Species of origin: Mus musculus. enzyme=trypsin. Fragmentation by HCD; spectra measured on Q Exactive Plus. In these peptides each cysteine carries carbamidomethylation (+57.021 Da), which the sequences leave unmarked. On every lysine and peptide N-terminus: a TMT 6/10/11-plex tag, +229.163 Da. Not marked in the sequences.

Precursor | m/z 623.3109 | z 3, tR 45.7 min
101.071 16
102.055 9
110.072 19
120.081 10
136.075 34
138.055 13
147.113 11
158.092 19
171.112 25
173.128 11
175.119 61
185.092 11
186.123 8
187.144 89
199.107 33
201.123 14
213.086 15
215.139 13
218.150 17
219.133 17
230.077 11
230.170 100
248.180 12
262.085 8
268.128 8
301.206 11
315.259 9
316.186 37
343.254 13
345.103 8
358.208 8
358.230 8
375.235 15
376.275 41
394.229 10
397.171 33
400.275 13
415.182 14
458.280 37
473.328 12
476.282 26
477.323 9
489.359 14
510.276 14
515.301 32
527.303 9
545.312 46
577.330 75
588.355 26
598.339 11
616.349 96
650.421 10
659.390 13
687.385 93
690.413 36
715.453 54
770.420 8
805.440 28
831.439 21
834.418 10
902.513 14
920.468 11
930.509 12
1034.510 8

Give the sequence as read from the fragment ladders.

The precursor appears at m/z 623.3109 with charge 3+; its neutral mass is 1866.911 Da.

y fragments, read from the C-terminus, starting with one water and one proton (19.018):
y1 175.119: +156.101 = R
y3 375.235: +200.116 = a gap that may be L/I + S, or T + V (this step gives no order)
y4 476.282: +101.047 = T
y5 577.330: +101.048 = T
y6 690.413: +113.083 = L/I
y7 805.440: +115.027 = D
y8 920.468: +115.028 = D
y9 1034.510: +114.042 = N
From the last y ion to the whole peptide (MH+): 833.41 = a gap, left open

Reading the b ions from the N-terminus, with a proton (1.007) as the start:
b1 343.254: +342.247 = L/I with the terminal +229.16
b2 458.280: +115.026 = D
b3 545.312: +87.032 = S
b4 616.349: +71.037 = A
b5 687.385: +71.036 = A
b6 834.418: +147.033 = M(+15.99)

Combined: LDSAAM[Oxidation]NDDLTT<gap 200.116>R. These steps give only the mass of each gap. Leu and Ile weigh the same, so both are written L.

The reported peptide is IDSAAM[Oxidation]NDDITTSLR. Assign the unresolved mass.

200.116 = SL (calculated 200.116)
Whole peptide: calculated 1866.920 Da, measured 1866.911.

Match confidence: 99%
Peaks accounted for: {"175.119": "y1 +R", "375.235": "y3 +SL", "476.282": "y4 +T", "577.330": "y5 +T", "690.413": "y6 +I", "805.440": "y7 +D", "920.468": "y8 +D", "1034.510": "y9 +N", "343.254": "b1 +I", "458.280": "b2 +D", "545.312": "b3 +S", "616.349": "b4 +A", "687.385": "b5 +A", "834.418": "b6 +M[Oxidation]", "158.092": "y1-NH3", "358.208": "y3-NH3", "527.303": "b3-H2O", "598.339": "b4-H2O", "770.420": "b6-CH4SO", "315.259": "a1", "588.355": "a4", "659.390": "a5", "316.186": "internal ITT", "345.103": "internal NDD", "230.170": "tag ion"}